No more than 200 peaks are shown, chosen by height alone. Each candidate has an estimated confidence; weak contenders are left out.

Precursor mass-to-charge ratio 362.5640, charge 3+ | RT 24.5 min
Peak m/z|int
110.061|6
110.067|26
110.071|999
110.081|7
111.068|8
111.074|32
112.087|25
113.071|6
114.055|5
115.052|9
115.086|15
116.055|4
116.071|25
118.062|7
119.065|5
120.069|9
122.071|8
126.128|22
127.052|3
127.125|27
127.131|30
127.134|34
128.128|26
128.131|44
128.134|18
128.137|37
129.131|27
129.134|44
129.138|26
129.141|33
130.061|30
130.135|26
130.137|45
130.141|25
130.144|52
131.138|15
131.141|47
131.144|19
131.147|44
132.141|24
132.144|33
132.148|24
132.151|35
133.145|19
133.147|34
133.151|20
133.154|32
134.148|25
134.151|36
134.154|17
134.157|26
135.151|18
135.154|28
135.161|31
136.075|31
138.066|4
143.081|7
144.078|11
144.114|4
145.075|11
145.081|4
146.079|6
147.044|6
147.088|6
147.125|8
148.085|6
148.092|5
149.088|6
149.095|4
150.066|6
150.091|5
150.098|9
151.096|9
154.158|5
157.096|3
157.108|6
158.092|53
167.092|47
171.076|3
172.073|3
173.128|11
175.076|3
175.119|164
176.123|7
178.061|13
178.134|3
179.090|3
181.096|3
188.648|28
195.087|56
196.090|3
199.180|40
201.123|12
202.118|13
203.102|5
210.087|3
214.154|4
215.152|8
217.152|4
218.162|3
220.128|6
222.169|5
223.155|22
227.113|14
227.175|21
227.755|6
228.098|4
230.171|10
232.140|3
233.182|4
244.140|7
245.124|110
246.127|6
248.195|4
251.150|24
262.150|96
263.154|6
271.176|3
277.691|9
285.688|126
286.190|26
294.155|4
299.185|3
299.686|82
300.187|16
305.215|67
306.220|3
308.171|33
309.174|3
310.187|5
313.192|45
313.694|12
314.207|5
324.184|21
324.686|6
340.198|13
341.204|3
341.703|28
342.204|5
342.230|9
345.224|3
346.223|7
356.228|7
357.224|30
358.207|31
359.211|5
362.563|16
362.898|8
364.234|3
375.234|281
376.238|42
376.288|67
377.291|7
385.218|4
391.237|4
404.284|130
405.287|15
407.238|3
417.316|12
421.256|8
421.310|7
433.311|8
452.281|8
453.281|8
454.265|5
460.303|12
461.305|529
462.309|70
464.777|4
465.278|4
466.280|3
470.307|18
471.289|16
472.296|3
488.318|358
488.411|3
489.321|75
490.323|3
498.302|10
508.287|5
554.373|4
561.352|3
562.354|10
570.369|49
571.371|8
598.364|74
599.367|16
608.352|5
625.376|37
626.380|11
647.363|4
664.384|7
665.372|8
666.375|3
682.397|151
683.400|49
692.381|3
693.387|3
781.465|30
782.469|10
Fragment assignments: H immonium (110.07), H immonium isotope (111.07), R-NH3 immonium (112.09), tag reporter (126.13), tag reporter (127.13), tag reporter (127.13), tag reporter (127.13), tag reporter (128.13), tag reporter (128.13), tag reporter (128.13), tag reporter (128.14), tag reporter (129.13), tag reporter (129.13), tag reporter (129.14), tag reporter (129.14), tag reporter (130.14), tag reporter (130.14), tag reporter (130.14), tag reporter (130.14), tag reporter (131.14), tag reporter (131.14), tag reporter (131.14), tag reporter (131.15), tag reporter (132.14), tag reporter (132.14), tag reporter (132.15), tag reporter (132.15), tag reporter (133.15), tag reporter (133.15), tag reporter (133.15), tag reporter (133.15), tag reporter (134.15), tag reporter (134.15), tag reporter (134.15), tag reporter (134.16), tag reporter (135.15), tag reporter (135.15), tag reporter (135.16), y1-H2O+ (157.11), y1-NH3+ (158.09), internal GH-CO (167.09), internal LS-CO (173.13), y1+ (175.12), y1+ isotope (176.12), internal GH (195.09), internal GH isotope (196.09), internal LL-CO (199.18), internal LS (201.12), internal HL-CO (223.16), internal LL (227.18), y2-H2O+ (244.14), y2-NH3+ (245.12), y2-NH3+ isotope (246.13), internal HL (251.15), y2+ (262.15), y2+ isotope (263.15), b3++ (299.69), b3++ isotope (300.19), whole tag (305.22), whole tag isotope (306.22), internal GHL (308.17), internal GHL isotope (309.17), y5++ (313.19), y5++ isotope (313.69), internal LLS (314.21), y6++ (341.70), y6++ isotope (342.20), b4++ (356.23), y3-H2O+ (357.22), y3-NH3+ (358.21), y3-NH3+ isotope (359.21), precursor+++ (362.56), precursor+++ isotope (362.90), internal HLL (364.23), y3+ (375.23), y3+ isotope (376.24), a1+ (376.29), a1+ isotope (377.29), b1+ (404.28), b1+ isotope (405.29), internal GHLL (421.26), a2+ (433.31), b2+ (461.31), b2+ isotope (462.31), y4-H2O+ (470.31), y4-NH3+ (471.29), y4-NH3+ isotope (472.30), y4+ (488.32), y4+ isotope (489.32), y4+ 2nd isotope (490.32), a3+ (570.37), a3+ isotope (571.37), b3+ (598.36), b3+ isotope (599.37), y5-NH3+ (608.35), y5+ (625.38), y5+ isotope (626.38), y6-H2O+ (664.38), y6-NH3+ (665.37), y6-NH3+ isotope (666.38), y6+ (682.40), y6+ isotope (683.40)
Possible sequences:
- (tmtpro)-VGHLLSR, probability 99%
Modified residues: a TMTpro tag on the N-terminus; Calculated mass: 1084.6678 Da; Matched intensity: 86%; Bonds covered: 6 of 6; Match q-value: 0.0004; Protein match: G-patch domain and KOW motifs-containing protein (GPKOW, Q92917); Species: Homo sapiens

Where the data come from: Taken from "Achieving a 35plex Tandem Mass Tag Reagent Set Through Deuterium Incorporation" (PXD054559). The sample was sourced from Homo sapiens. The sample: material: cells. The proteins underwent trypsin digestion. The fragmentation method was HCD.